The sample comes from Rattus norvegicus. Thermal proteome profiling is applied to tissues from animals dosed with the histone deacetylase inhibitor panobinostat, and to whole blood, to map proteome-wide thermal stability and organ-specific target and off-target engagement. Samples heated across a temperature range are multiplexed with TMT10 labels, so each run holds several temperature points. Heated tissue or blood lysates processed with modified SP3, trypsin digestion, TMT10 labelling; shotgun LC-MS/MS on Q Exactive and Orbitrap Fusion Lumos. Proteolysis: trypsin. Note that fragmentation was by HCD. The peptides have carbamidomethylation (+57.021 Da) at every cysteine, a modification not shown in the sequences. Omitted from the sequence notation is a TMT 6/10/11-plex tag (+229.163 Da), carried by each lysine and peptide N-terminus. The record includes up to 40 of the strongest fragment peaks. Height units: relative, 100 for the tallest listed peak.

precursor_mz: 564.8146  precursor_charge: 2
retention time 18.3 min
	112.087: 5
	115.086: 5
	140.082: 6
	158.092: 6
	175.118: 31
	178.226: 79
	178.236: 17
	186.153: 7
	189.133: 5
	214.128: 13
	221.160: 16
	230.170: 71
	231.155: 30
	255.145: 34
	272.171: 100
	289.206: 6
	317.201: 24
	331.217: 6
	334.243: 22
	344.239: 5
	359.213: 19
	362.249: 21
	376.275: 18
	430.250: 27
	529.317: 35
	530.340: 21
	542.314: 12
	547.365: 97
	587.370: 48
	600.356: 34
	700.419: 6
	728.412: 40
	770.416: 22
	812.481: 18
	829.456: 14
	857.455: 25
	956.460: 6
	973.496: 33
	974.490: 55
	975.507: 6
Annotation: 175.118 y1+ +R, 272.171 y2+ +P, 770.416 y7+, 359.213 b1+ +E, 430.250 b2+ +A, 529.317 b3+ +V, 600.356 b4+ +A, 728.412 b5+ +Q, 857.455 b6+ +E, 158.092 y1-NH3+, 255.145 y2-NH3+, 331.217 a1+, 700.419 a5+, 829.456 a6+, 112.087 imm R-NH3, 230.170 tag ion
Putative peptide: EAVAQEPR (99%)
Mods: only the fixed ones; Molecular formula: C45[13C]4H82N13[15N]O16; Monoisotopic mass: 1127.6138 Da; Intensity explained: 46%; Backbone bonds with an ion: 7 of 7; From protein: Islet cell autoantigen 1 (Ica1, Q63054); Observed mass: 1127.615 Da